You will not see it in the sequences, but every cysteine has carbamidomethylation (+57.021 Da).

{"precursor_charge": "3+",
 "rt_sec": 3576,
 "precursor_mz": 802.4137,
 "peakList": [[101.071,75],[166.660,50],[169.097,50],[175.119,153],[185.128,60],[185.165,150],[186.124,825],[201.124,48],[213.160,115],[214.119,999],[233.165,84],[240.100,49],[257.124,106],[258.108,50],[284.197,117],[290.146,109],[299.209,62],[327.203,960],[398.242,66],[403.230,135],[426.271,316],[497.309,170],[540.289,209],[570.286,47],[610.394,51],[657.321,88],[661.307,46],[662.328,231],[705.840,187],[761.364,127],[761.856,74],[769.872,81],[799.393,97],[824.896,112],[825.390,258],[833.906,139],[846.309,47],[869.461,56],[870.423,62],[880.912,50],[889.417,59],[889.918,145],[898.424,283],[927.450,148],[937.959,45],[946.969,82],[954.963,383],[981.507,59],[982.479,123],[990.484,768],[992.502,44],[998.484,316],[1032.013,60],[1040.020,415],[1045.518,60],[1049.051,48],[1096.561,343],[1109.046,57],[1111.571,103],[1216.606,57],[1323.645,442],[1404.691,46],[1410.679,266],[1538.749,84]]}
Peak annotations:
y1+ +R 175.12
y2+ +D 290.15
y3+ +L 403.23
y4+ +H 540.29
y6+ +CV 799.39
y7+ +Q 927.45
y8+ +A 998.48
y9+ +I 1111.57
y11+ +PD 1323.65
y11++ 662.33
y12+ +S 1410.68
y12++ 705.84
y13+ +Q 1538.75
y13++ 769.87
y14++ +Q 833.91
y15++ +E 898.42
y16++ +L 954.96
y17++ +A 990.48
y18++ +V 1040.02
y19++ +L 1096.56
b2+ +NV 214.12
b3+ +L 327.20
b4+ +V 426.27
b5+ +A 497.31
b6+ +L 610.39
y13-NH3++ 761.36
y14-H2O++ 824.90
y14-NH3++ 825.39
y15-H2O++ 889.42
y15-NH3++ 889.92
a2+ 186.12
a3+ 299.21
int(AL) 185.13
int(VL-CO) 185.17
int(VL) 213.16
int(EQ-H2O) 240.10
int(QQ) 257.12
int(EQ) 258.11
int(LVA) 284.20
Q immonium 101.07
Ranking:
- NVLVALEQQSPDIAQCVHLDR: 99%
Modified residues: only the fixed ones
Chemical formula: C102H169N31O34S
Theoretical neutral mass: 2404.2169 Da
Share of listed intensity explained: 87%
Protein match: S-adenosylmethionine synthase isoform type-1 (MAT1A, Q00266)
Residues: 105-125
Organism: Homo sapiens
Precursor neutral mass: 2404.219 Da
Residues the ladder does not order: N1-V2, P11-D12, C16-V17

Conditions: The specimen is from Homo sapiens. The sample: clinical group: histologically normal; time: adult; material: liver; extract: basic reversed-phase peptide fractionation; method: basic reversed-phase fractionation, LTQ Orbitrap Velos; fraction: 24. Acquired with HCD fragmentation.